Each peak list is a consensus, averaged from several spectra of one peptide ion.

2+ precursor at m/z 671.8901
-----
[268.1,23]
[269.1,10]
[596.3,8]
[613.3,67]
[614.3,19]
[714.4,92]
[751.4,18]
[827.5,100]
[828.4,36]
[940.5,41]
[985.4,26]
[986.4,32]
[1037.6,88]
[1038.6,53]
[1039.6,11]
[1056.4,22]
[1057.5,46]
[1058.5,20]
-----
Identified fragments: 596.3 = y5-NH3; 613.3 = y5; 614.3 = y5 M+1; 714.4 = y6; 827.5 = y7; 828.4 = y7 M+1; 940.5 = y8; 1037.6 = y9; 1038.6 = y9 M+1
Peptide: GFTPLITPEIVR
Estimated confidence: high
PTMs: none | Share of listed intensity explained: 71% | Backbone bonds with an ion: 5 of 11 | Stretches of unproven order: G1-T3, P8-R12

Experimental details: The biological source of the sample is Zea mays. Fragmentation was carried out by HCD. Expect fragment mass errors of up to 0.5 m/z.